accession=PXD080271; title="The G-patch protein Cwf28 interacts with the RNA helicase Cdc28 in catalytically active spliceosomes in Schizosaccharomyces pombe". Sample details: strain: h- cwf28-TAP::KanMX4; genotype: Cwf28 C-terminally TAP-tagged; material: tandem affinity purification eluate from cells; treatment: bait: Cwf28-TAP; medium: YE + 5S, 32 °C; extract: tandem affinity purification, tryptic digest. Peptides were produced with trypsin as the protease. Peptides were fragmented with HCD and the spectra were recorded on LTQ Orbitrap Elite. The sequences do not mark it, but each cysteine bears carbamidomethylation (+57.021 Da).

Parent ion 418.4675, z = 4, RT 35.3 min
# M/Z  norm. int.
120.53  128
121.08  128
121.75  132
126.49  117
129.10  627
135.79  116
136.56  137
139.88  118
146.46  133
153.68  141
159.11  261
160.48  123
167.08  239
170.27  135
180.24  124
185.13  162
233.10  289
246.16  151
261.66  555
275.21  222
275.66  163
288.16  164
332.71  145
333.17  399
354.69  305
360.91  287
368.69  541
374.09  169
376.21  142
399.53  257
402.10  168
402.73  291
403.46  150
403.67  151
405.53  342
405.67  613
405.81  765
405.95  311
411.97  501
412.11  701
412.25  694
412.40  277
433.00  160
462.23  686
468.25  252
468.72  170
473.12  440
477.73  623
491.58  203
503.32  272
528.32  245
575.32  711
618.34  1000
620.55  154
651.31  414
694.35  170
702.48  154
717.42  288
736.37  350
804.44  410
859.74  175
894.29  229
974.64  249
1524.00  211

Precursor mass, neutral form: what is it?
Neutral mass = 4 × (m/z − 1.00728) = 1669.841 Da.

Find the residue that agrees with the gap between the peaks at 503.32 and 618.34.
Observed 115.02, residue mass 115.03, matched to aspartate (D).

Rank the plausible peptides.
1. AKHGGVDAMSVDDLKK [very strong]

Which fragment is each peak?
129.10 y1-H2O, 275.21 y2, 275.66 b6++, 333.17 b7++, 368.69 b8++, 376.21 b4-H2O, 402.73 y7++, 468.25 y8++, 468.72 b10-H2O++, 477.73 b10++, 503.32 y4, 618.34 y5, 717.42 y6, 736.37 b8, 804.44 y7

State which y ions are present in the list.
y2, y4, y5, y6, y7 and y8.

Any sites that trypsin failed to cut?
Yes, 2: after K2 and K15.

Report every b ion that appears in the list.
b6, b7, b8 and b10.